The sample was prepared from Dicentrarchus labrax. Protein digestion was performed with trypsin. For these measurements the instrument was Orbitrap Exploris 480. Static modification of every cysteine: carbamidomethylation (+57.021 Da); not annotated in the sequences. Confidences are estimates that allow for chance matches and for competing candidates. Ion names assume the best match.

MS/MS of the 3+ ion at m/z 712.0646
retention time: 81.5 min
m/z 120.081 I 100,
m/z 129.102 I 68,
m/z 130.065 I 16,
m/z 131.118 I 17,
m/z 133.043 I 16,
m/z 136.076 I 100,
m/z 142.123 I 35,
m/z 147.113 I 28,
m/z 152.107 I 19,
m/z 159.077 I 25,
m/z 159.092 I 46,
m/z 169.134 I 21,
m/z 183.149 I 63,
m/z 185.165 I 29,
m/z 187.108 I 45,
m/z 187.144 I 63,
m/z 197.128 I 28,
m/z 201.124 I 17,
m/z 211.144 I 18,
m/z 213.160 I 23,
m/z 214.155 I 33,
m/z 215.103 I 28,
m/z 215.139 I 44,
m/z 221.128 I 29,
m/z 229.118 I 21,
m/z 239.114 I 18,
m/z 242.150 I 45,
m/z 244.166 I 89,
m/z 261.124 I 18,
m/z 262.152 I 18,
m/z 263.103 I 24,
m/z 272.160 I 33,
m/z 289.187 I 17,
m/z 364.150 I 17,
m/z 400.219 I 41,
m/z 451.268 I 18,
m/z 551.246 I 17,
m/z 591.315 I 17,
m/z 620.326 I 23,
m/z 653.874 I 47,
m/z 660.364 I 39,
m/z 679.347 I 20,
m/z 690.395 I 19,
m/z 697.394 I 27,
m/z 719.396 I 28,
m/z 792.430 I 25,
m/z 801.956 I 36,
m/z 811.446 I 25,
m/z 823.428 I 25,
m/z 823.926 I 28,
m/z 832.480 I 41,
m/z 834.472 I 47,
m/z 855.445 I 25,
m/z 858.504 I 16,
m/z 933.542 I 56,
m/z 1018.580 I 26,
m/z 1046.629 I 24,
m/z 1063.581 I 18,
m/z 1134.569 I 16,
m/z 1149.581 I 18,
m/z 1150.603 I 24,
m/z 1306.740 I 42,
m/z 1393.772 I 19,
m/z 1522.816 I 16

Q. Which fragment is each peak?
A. 147.113 = y1+ +K; 244.166 = y2+ +P; 834.472 = y7+; 933.542 = y8+ +V; 1046.629 = y9+ +I; 1306.740 = y11+ +PY; 653.874 = y11++; 1393.772 = y12+ +S; 697.394 = y12++; 1522.816 = y13+ +E; 811.446 = y14++ +V; 159.077 = b2+ +TG; 272.160 = b3+ +I; 400.219 = b4+ +Q; 129.102 = y1-H2O+; 120.081 = imm(F); 136.076 = imm(Y)

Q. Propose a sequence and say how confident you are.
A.
- TGIQIVESPYIVSFKDIPK [very high]
Likely interfering peptide: EGGYSVIVSIGESK/2 at m/z 712.87, with 620.326 = y6+; 719.396 = y7+; 832.480 = y8+; 1018.580 = y10+